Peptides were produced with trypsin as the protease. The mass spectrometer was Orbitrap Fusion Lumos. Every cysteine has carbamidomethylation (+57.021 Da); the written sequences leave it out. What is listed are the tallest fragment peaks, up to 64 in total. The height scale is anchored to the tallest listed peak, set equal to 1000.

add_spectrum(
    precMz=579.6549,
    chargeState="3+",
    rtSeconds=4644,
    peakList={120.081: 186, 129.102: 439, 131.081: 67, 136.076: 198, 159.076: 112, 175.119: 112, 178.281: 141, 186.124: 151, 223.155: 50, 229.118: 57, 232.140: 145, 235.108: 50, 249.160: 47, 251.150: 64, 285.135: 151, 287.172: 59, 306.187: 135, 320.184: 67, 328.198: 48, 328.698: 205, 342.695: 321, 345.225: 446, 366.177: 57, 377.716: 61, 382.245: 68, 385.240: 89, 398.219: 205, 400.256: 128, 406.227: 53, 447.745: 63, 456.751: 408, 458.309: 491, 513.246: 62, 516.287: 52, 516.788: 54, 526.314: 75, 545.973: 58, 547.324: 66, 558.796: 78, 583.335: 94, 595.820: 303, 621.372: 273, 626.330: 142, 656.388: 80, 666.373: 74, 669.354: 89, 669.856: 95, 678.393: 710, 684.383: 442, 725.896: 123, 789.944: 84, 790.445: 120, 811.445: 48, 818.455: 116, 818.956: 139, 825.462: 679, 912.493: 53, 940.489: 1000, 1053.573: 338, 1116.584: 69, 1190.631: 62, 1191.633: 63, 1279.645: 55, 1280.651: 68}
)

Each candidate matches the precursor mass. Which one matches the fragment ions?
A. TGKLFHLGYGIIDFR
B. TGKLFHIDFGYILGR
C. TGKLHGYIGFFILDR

Option B.

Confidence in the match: very strong
Peak labels:
175.119: y1 +R
232.140: y2 +G
345.225: y3 +L
458.309: y4 +I
621.372: y5 +Y
678.393: y6 +G
825.462: y7 +F
940.489: y8 +D
1053.573: y9 +I
1190.631: y10 +H
595.820: y10++
669.354: y11++ +F
725.896: y12++ +L
789.944: y13++ +K
818.455: y14++ +G
545.973: y14+++
159.076: b2 +TG
287.172: b3 +K
400.256: b4 +L
547.324: b5 +F
684.383: b6 +H
342.695: b6++
912.493: b8 +ID
456.751: b8++
1116.584: b10 +FG
558.796: b10++
1279.645: b11 +Y
328.198: y3-NH3
382.245: b4-H2O
666.373: b6-H2O
447.745: b8-H2O++
131.081: a2
656.388: a6
186.124: int. GK
223.155: int. HI-CO
229.118: int. ID
251.150: int. HI
285.135: int. FH
366.177: int. HID
398.219: int. LFH
513.246: int. FHID
526.314: int. KLFH
120.081: imm F
136.076: imm Y
669.856: y11++ iso1
790.445: y13++ iso1
818.956: y14++ iso1
1191.633: y10 iso1
1280.651: b11 iso1